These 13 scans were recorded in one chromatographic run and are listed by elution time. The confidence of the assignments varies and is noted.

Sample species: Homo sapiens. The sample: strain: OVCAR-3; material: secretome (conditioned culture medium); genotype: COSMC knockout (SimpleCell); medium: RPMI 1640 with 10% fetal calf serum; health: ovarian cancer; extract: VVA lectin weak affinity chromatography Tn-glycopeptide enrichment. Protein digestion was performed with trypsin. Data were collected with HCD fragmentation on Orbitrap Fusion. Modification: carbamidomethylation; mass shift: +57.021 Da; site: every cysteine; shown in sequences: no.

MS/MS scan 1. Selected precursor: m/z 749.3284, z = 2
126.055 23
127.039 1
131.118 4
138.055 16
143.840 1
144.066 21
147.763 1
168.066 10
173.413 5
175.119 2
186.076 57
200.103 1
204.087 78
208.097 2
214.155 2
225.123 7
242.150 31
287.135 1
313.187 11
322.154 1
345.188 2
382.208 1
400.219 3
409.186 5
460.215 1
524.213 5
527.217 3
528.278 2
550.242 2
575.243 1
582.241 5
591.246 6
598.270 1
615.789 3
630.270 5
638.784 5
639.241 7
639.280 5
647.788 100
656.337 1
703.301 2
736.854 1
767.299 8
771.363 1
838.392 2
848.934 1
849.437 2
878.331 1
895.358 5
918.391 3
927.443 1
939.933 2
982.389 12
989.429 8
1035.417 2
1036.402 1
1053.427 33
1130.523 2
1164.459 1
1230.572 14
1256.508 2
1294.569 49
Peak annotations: 175.119 (y(1) +R), 322.154 (y(2) +M(ox)), 409.186 (y(3) +S), 524.213 (y(4) +D), 639.241 (y(5) +D), 767.299 (y(6) +Q), 895.358 (y(7) +Q), 982.389 (y(8) +S), 1053.427 (y(9) +A), 527.217 (y(9)^2+), 591.246 (y(10)^2+ +Q), 242.150 (b(2) +IQ), 313.187 (b(3) +A), 400.219 (b(4) +S), 528.278 (b(5) +Q), 656.337 (b(6) +Q), 771.363 (b(7) +D), 345.188 (y(3)-CH4SO), 460.215 (y(4)-CH4SO), 575.243 (y(5)-CH4SO), 703.301 (y(6)-CH4SO), 878.331 (y(7)-NH3), 918.391 (y(8)-CH4SO), 989.429 (y(9)-CH4SO), 1035.417 (y(9)-H2O), 1036.402 (y(9)-NH3), 1164.459 (y(10)-NH3), 582.241 (y(10)-H2O^2+), 225.123 (b(2)-NH3), 382.208 (b(4)-H2O), 214.155 (a(2)), 138.055 (oxonium HexNAc fragment), 144.066 (oxonium HexNAc fragment), 168.066 (oxonium HexNAc-2H2O), 186.076 (oxonium HexNAc-H2O), 204.087 (oxonium HexNAc), 647.788 (Y0^2+), 1294.569 (Y0), 200.103 (internal QA), 287.135 (internal QAS)
Putative peptide: IQASQQDDSM(ox)R, carrying O-linked sugar of composition HexNAc1 (+203.079 Da) at an undetermined site
Conf.: probable
Measured neutral mass: 1496.642 Da

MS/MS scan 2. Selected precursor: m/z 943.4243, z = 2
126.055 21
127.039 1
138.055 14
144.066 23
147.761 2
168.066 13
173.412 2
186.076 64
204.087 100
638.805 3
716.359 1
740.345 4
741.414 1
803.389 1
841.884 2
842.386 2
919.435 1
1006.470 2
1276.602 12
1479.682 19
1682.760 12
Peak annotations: no assignments
Putative peptide: unidentified
Measured neutral mass: 1884.834 Da

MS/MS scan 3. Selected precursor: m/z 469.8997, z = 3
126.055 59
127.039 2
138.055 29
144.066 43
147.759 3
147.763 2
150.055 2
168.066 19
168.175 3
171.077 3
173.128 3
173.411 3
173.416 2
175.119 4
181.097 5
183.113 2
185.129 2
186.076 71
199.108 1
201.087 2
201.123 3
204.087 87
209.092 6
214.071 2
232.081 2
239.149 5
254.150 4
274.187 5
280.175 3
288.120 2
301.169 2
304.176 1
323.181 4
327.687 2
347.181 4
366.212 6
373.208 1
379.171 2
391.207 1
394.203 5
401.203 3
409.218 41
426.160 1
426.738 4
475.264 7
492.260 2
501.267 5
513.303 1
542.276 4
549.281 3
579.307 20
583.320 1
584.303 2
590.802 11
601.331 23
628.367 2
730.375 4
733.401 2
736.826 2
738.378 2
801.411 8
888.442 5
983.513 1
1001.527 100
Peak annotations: 175.119 (y(1) +R), 274.187 (y(2) +V), 601.331 (y(5) +PTE), 301.169 (y(5)^2+), 730.375 (y(6) +E), 801.411 (y(7) +A), 888.442 (y(8) +S), 201.123 (b(2) +LS), 401.203 (b(4) +AE), 583.320 (y(5)-H2O), 584.303 (y(5)-NH3), 183.113 (b(2)-H2O), 254.150 (b(3)-H2O), 173.128 (a(2)), 373.208 (a(4)), 138.055 (oxonium HexNAc fragment), 144.066 (oxonium HexNAc fragment), 168.066 (oxonium HexNAc-2H2O), 186.076 (oxonium HexNAc-H2O), 204.087 (oxonium HexNAc), 501.267 (Y0^2+), 1001.527 (Y0), 181.097 (internal PT-H2O), 199.108 (internal PT), 201.087 (internal AE), 288.120 (internal SAE)
Putative peptide: LSAEPTEVR + O-linked sugar of composition HexNAc2 (+406.159 Da) (site open)
Conf.: probable
Measured neutral mass: 1406.677 Da

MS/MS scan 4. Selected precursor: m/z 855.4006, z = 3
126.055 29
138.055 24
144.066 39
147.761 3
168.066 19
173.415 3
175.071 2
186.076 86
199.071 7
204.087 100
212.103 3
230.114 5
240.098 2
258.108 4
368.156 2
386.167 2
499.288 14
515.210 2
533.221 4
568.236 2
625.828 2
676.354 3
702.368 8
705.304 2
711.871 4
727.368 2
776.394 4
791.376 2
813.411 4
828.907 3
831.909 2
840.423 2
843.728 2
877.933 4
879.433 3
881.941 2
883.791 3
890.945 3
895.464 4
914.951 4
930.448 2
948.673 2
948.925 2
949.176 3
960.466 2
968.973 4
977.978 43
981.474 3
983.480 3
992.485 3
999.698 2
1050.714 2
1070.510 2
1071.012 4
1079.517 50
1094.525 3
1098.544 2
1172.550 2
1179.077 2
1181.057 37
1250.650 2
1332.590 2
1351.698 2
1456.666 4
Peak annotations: 499.288 (y(5)), 895.464 (y(9)), 1250.650 (y(13)), 625.828 (y(13)^2+), 1351.698 (y(14) +T), 676.354 (y(14)^2+), 711.871 (y(15)^2+ +A), 776.394 (y(16)^2+ +E), 840.423 (y(17)^2+ +Q), 890.945 (y(18)^2+ +T), 175.071 (b(2) +SS), 533.221 (b(5) +TQE), 705.304 (b(7) +AT), 1456.666 (b(15)), 831.909 (y(17)-NH3^2+), 881.941 (y(18)-H2O^2+), 258.108 (b(3)-H2O), 386.167 (b(4)-H2O), 515.210 (b(5)-H2O), 138.055 (oxonium HexNAc fragment), 144.066 (oxonium HexNAc fragment), 168.066 (oxonium HexNAc-2H2O), 186.076 (oxonium HexNAc-H2O), 204.087 (oxonium HexNAc), 977.978 (Y0^2+), 1079.517 (Y1^2+), 212.103 (internal TQ-H2O), 230.114 (internal TQ)
Putative peptide: SSTQEATGQAVSTAHPPTGK with O-linked sugar of composition HexNAc3 (+609.238 Da) (unlocalised)
Conf.: probable
Measured neutral mass: 2563.180 Da

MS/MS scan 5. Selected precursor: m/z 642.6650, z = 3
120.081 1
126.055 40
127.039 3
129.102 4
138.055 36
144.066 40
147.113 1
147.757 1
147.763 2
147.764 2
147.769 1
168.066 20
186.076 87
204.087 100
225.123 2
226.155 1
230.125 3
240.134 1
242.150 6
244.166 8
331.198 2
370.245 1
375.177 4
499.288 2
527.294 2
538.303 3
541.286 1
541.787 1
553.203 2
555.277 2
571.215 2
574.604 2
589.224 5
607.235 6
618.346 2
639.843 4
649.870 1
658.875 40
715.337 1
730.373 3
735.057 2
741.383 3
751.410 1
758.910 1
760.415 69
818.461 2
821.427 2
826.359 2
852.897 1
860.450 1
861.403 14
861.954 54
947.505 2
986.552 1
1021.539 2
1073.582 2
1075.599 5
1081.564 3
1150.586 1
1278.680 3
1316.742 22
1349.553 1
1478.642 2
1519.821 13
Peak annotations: 147.113 (y(1) +K), 244.166 (y(2) +P), 331.198 (y(3) +S), 618.346 (y(6) +SSL), 818.461 (y(8) +SI), 947.505 (y(9) +E), 1075.599 (y(10) +K), 538.303 (y(10)^2+), 242.150 (b(2) +IQ), 370.245 (b(3) +K), 499.288 (b(4) +E), 986.552 (b(9)), 1073.582 (b(10) +S), 129.102 (y(1)-H2O), 226.155 (y(2)-H2O), 225.123 (b(2)-NH3), 138.055 (oxonium HexNAc fragment), 144.066 (oxonium HexNAc fragment), 168.066 (oxonium HexNAc-2H2O), 186.076 (oxonium HexNAc-H2O), 204.087 (oxonium HexNAc), 658.875 (Y0^2+), 760.415 (Y1^2+), 1316.742 (Y0), 1519.821 (Y1)
Putative peptide: IQKESISSLSPK with O-linked sugar of composition HexNAc3 (+609.238 Da); the site is not settled
Conf.: probable
Measured neutral mass: 1924.973 Da

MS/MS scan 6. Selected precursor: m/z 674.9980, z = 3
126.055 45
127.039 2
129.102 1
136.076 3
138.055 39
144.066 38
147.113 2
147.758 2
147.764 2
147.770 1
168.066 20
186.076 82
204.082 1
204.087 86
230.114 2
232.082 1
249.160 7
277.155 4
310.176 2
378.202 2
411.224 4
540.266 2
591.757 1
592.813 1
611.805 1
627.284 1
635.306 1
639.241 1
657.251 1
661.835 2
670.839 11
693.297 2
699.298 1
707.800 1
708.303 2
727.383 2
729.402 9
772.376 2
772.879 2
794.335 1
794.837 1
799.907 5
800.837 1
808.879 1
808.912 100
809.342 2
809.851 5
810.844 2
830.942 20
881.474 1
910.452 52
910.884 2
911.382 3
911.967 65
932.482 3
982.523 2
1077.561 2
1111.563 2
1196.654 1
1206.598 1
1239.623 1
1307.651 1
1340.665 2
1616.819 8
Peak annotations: 147.113 (y(1) +K), 310.176 (y(2) +Y), 411.224 (y(3) +T), 540.266 (y(4) +E), 881.474 (y(7) +NKV), 982.523 (y(8) +T), 1111.563 (y(9) +E), 1239.623 (y(10) +Q), 1340.665 (y(11) +T), 670.839 (y(11)^2+), 727.383 (y(12)^2+ +L), 277.155 (b(2) +YL), 378.202 (b(3) +T), 635.306 (b(5) +QE), 1077.561 (b(9)), 1206.598 (b(10) +E), 1307.651 (b(11) +T), 129.102 (y(1)-H2O), 611.805 (y(10)-NH3^2+), 661.835 (y(11)-H2O^2+), 249.160 (a(2)), 138.055 (oxonium HexNAc fragment), 144.066 (oxonium HexNAc fragment), 168.066 (oxonium HexNAc-2H2O), 186.076 (oxonium HexNAc-H2O), 204.087 (oxonium HexNAc), 808.912 (Y0^2+), 910.452 (Y1^2+), 1616.819 (Y0), 230.114 (internal TQ), 136.076 (Y immonium)
Putative peptide: YLTQETNKVETYK with O-linked sugar of composition HexNAc2 (+406.159 Da); the site is not settled
Conf.: probable
Measured neutral mass: 2021.972 Da

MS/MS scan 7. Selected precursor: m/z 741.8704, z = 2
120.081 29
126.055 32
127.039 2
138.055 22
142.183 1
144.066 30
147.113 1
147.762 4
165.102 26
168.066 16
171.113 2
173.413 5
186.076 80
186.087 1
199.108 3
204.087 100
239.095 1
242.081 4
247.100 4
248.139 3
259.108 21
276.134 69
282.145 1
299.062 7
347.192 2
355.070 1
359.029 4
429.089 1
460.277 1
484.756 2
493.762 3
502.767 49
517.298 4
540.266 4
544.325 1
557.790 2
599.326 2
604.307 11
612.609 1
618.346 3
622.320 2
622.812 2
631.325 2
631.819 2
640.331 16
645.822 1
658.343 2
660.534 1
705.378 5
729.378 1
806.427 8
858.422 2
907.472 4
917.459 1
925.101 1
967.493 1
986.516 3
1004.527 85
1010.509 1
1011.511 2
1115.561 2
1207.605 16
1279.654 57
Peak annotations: 147.113 (y(1) +K), 347.192 (y(3) +AE), 460.277 (y(4) +I), 517.298 (y(5) +G), 618.346 (y(6) +T), 705.378 (y(7) +S), 806.427 (y(8) +T), 907.472 (y(9) +T), 1004.527 (y(10) +P), 502.767 (y(10)^2+), 276.134 (b(2) +FQ), 986.516 (y(10)-H2O), 493.762 (y(10)-H2O^2+), 1115.561 (y(11)-NH3), 557.790 (y(11)-H2O^2+), 259.108 (b(2)-NH3), 248.139 (a(2)), 138.055 (oxonium HexNAc fragment), 144.066 (oxonium HexNAc fragment), 168.066 (oxonium HexNAc-2H2O), 186.076 (oxonium HexNAc-H2O), 204.087 (oxonium HexNAc), 640.331 (Y0^2+), 1279.654 (Y0), 171.113 (internal GI), 199.108 (internal PT), 120.081 (F immonium)
Putative peptide: FQPTTSTGIAEK with O-linked sugar of composition HexNAc1 (+203.079 Da) (unlocalised)
Conf.: probable
Measured neutral mass: 1481.726 Da

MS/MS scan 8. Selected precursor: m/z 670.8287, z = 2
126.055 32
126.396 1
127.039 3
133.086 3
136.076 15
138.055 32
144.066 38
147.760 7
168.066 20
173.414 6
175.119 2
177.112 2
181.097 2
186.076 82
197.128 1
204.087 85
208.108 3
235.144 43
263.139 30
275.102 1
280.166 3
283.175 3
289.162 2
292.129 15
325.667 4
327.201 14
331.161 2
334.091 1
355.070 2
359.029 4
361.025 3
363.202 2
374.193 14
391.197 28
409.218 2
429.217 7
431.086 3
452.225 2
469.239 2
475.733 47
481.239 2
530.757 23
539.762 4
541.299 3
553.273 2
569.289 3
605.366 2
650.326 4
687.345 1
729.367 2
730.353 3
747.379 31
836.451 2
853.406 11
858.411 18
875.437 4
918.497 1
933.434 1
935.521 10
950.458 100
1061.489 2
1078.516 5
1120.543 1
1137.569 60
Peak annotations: 175.119 (y(1) +R), 289.162 (y(2) +N), 452.225 (y(3) +Y), 553.273 (y(4) +T), 650.326 (y(5) +P), 325.667 (y(5)^2+), 747.379 (y(6) +P), 374.193 (y(6)^2+), 875.437 (y(7) +Q), 263.139 (b(2) +VY), 391.197 (b(3) +Q), 729.367 (y(6)-H2O), 730.353 (y(6)-NH3), 858.411 (y(7)-NH3), 429.217 (y(7)-H2O^2+), 235.144 (a(2)), 363.202 (a(3)), 138.055 (oxonium HexNAc fragment), 144.066 (oxonium HexNAc fragment), 168.066 (oxonium HexNAc-2H2O), 186.076 (oxonium HexNAc-H2O), 204.087 (oxonium HexNAc), 569.289 (Y0^2+), 1137.569 (Y0), 292.129 (internal YQ), 136.076 (Y immonium)
Putative peptide: VYQPPT(O-HexNAc1)YNR
Conf.: probable
Precursor error: +1.5 ppm | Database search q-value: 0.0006 | Measured neutral mass: 1339.643 Da | Order not shown by the fragments: V1-Y2

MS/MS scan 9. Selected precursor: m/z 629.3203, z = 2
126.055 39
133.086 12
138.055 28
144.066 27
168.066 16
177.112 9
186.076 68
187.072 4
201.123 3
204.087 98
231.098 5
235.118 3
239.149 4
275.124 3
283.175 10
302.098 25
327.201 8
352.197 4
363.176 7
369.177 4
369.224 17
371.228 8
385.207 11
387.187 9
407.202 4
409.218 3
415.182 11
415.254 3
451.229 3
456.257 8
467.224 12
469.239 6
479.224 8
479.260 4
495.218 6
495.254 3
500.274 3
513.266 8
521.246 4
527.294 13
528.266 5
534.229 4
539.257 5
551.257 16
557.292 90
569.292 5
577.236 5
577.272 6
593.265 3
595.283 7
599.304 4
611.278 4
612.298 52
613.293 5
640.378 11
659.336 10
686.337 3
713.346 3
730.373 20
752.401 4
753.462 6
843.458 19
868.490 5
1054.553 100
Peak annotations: 369.224 (y(3) +PPR), 456.257 (y(4) +S), 527.294 (y(5) +A), 640.378 (y(6) +L), 753.462 (y(7) +I), 868.490 (y(8) +D), 187.072 (b(2) +AD), 302.098 (b(3) +D), 415.182 (b(4) +I), 528.266 (b(5) +L), 599.304 (b(6) +A), 686.337 (b(7) +S), 352.197 (y(3)-NH3), 387.187 (a(4)), 500.274 (a(5)), 138.055 (oxonium HexNAc fragment), 144.066 (oxonium HexNAc fragment), 168.066 (oxonium HexNAc-2H2O), 186.076 (oxonium HexNAc-H2O), 204.087 (oxonium HexNAc), 1054.553 (Y0)
Putative peptide: ADDILAS(O-HexNAc1)PPR
Conf.: probable
Precursor error: +1.0 ppm | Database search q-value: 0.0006 | Measured neutral mass: 1256.626 Da | Order not shown by the fragments: A1-D2, P8-R10

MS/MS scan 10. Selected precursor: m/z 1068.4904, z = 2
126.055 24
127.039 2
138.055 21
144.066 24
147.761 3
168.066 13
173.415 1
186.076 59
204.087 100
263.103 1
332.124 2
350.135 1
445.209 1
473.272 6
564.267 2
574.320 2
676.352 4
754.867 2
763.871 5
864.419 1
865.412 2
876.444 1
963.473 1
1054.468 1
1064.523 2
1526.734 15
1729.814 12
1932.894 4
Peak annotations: 473.272 (y(5)), 574.320 (y(6) +T), 876.444 (y(9) +SSQ), 963.473 (y(10) +S), 1064.523 (y(11) +T), 263.103 (b(2) +DF), 350.135 (b(3) +S), 564.267 (b(5) +LT), 1054.468 (b(10)), 332.124 (b(3)-H2O), 445.209 (b(4)-H2O), 138.055 (oxonium HexNAc fragment), 144.066 (oxonium HexNAc fragment), 168.066 (oxonium HexNAc-2H2O), 186.076 (oxonium HexNAc-H2O), 204.087 (oxonium HexNAc), 763.871 (Y0^2+), 865.412 (Y1^2+), 1526.734 (Y0), 1729.814 (Y1)
Putative peptide: DFSLTSSSQTPGATK plus O-linked sugar of composition HexNAc3 (+609.238 Da), site not determined
Conf.: probable
Measured neutral mass: 2134.966 Da

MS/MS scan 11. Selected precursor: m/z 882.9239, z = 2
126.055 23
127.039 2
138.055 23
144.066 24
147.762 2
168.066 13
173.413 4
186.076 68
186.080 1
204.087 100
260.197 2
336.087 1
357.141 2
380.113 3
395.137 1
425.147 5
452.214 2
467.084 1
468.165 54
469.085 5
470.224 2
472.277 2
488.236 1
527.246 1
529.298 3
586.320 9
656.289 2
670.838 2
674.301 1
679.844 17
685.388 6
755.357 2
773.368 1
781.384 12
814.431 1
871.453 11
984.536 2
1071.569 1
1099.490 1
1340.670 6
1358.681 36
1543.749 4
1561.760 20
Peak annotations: 260.197 (y(2) +LK), 472.277 (y(4) +PD), 529.298 (y(5) +G), 586.320 (y(6) +G), 685.388 (y(7) +V), 814.431 (y(8) +E), 871.453 (y(9) +G), 984.536 (y(10) +L), 1071.569 (y(11) +S), 488.236 (b(5)), 674.301 (b(7) +GE), 773.368 (b(8) +V), 1099.490 (b(12)), 357.141 (b(4)-H2O), 470.224 (b(5)-H2O), 527.246 (b(6)-H2O), 656.289 (b(7)-H2O), 755.357 (b(8)-H2O), 138.055 (oxonium HexNAc fragment), 144.066 (oxonium HexNAc fragment), 168.066 (oxonium HexNAc-2H2O), 186.076 (oxonium HexNAc-H2O), 204.087 (oxonium HexNAc), 679.844 (Y0^2+), 781.384 (Y1^2+), 1358.681 (Y0), 1561.760 (Y1)
Putative peptide: EGTSLGEVGGPDLK plus O-linked sugar of composition HexNAc2 (+406.159 Da), site not determined
Conf.: probable
Measured neutral mass: 1763.833 Da

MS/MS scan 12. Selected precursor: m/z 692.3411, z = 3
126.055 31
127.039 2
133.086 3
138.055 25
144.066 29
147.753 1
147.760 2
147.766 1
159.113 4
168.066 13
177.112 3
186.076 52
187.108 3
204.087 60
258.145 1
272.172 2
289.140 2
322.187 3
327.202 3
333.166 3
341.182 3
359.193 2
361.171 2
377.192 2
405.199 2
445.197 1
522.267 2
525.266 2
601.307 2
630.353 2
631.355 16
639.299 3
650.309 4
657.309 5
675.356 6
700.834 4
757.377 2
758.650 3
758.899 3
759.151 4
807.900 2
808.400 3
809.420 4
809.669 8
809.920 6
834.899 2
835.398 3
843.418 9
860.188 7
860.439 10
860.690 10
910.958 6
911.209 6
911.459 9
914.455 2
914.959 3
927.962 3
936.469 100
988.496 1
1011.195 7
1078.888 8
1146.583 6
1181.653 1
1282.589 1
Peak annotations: 272.172 (y(2) +PR), 650.309 (y(10)^2+), 700.834 (y(11)^2+ +T), 757.377 (y(12)^2+ +I), 807.900 (y(13)^2+ +T), 843.418 (y(14)^2+ +A), 187.108 (b(2) +SV), 258.145 (b(3) +A), 359.193 (b(4) +T), 1282.589 (y(10)-NH3), 834.899 (y(14)-NH3^2+), 341.182 (b(4)-H2O), 159.113 (a(2)), 138.055 (oxonium HexNAc fragment), 144.066 (oxonium HexNAc fragment), 168.066 (oxonium HexNAc-2H2O), 186.076 (oxonium HexNAc-H2O), 204.087 (oxonium HexNAc), 936.469 (Y0^2+), 808.400 (y(13)^2+ M+1), 835.398 (y(14)-NH3^2+ M+1)
Putative peptide: SVATITPEELNCERPR with O-linked sugar of composition HexNAc1 (+203.079 Da) (unlocalised)
Conf.: probable
Measured neutral mass: 2074.001 Da

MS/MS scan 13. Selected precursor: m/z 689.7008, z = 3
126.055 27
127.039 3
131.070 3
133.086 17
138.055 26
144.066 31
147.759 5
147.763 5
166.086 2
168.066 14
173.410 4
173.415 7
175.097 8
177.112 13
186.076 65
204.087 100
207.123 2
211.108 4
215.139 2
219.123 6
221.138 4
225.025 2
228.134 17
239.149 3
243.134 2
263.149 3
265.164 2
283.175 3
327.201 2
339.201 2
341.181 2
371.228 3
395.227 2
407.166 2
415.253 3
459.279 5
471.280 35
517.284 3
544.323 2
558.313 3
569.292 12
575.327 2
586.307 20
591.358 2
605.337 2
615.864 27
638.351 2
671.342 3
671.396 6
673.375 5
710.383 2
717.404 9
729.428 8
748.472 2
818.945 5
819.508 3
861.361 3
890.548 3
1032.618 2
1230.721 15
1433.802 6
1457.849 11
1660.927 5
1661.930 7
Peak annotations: no assignments
Putative peptide: not identified
Measured neutral mass: 2066.081 Da